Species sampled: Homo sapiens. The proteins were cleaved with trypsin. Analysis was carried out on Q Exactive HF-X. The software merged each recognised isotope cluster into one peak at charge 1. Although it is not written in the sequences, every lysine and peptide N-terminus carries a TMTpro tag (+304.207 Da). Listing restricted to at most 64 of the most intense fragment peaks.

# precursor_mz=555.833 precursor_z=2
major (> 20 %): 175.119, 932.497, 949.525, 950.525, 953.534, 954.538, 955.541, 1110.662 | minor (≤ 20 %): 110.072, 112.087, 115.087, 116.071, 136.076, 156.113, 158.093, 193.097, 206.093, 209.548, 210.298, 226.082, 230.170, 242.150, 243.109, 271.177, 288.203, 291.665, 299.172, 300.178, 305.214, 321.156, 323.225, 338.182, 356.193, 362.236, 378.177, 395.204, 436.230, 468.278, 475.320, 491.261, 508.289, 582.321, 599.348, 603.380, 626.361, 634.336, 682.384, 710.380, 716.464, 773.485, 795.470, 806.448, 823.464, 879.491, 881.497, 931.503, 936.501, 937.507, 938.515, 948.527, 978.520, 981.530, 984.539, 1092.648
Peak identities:
m/z 112.087: imm(R-NH3)
m/z 136.076: imm(Y)
m/z 158.093: y(1)-NH3
m/z 175.119: y(1)
m/z 305.214: intact tag
m/z 321.156: y(2)-NH3
m/z 338.182: y(2)
m/z 362.236: b(1)
m/z 378.177: y(3)-NH3
m/z 395.204: y(3)
m/z 475.320: b(2)
m/z 491.261: y(4)-NH3
m/z 508.289: y(4)
m/z 603.380: b(3)
m/z 716.464: b(4)
m/z 773.485: b(5)
m/z 1110.662: prec
Call: GLQIGYR
Confidence: near certain
Modifications: only the fixed ones; Elemental formula: C44[13C]7H84N12[15N]2O13; Intensity explained: 25%; Cleavages seen: 6 of 6; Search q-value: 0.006; From protein: Nebulin-related-anchoring protein (NRAP, Q86VF7); Protein positions: 1560-1566; Taxon: Homo sapiens; Observed mass: 1109.651 Da; Residues whose order the peaks leave open: none